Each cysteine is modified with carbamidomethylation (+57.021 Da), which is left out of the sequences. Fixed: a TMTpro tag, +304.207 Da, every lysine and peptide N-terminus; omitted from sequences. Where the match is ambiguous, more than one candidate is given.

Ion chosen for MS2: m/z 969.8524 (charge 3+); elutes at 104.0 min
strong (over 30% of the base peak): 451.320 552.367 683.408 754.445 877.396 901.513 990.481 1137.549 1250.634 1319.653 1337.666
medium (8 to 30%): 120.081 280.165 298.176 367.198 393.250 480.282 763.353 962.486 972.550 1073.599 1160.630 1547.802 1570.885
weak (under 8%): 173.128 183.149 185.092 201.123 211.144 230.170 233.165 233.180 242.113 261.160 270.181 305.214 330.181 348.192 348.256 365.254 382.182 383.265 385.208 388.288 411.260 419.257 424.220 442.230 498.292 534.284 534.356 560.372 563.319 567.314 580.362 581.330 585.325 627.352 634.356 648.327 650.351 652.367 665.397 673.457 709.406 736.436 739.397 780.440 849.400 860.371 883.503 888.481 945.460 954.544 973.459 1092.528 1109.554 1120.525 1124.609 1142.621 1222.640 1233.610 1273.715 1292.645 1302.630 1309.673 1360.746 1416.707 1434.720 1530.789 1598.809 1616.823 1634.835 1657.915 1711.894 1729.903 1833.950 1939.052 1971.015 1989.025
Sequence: NDNDNIFLSPLSISTAFAMTK (99%)
Modifications: only the fixed ones
Explained intensity: 89%
Bonds covered: 20 of 20
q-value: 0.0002
Neutral mass: 2906.535 Da
Order not fixed by the main ion series: none
Fragment assignments:
120.081: imm. F
173.128: int. LS-CO
183.149: int. PL-CO
185.092: int. SP
201.123: int. LS
211.144: int. PL
233.165: int. IF-CO
261.160: int. IF
280.165: int. LSP-H2O
298.176: int. LSP
305.214: whole tag
330.181: int. FLS-H2O
348.192: int. FLS
385.208: int. SPLS
411.260: int. LSPL
419.257: b1
451.320: y1
498.292: int. PLSIS
534.284: b2
534.356: y2-H2O
552.367: y2
648.327: b3
665.397: y3-H2O
683.408: y3
736.436: y4-H2O
754.445: y4
763.353: b4
849.400: a5
860.371: b5-NH3
877.396: b5
883.503: y5-H2O
901.513: y5
954.544: y6-H2O
962.486: a6
972.550: y6
973.459: b6-NH3
990.481: b6
1073.599: y7
1109.554: a7
1120.525: b7-NH3
1137.549: b7
1142.621: y8-H2O
1160.630: y8
1222.640: a8
1233.610: b8-NH3
1250.634: b8
1273.715: y9
1309.673: a9
1319.653: b9-H2O
1337.666: b9
1360.746: y10
1416.707: b10-H2O
1434.720: b10
1530.789: b11-NH3
1547.802: b11
1570.885: y12
1616.823: b12-H2O
1634.835: b12
1657.915: y13
1729.903: b13-H2O
1989.025: b16-H2O

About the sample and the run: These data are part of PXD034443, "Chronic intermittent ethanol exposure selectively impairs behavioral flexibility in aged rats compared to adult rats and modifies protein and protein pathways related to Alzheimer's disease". The biological source of the sample is Rattus norvegicus. Recorded for this sample: material: hippocampus; time: aged (70 weeks old at start); tmt mix: ethanol gavage and water gavage rats; fraction: 16. The proteins had been digested by trypsin. Tandem mass spectra were obtained on Q Exactive HF.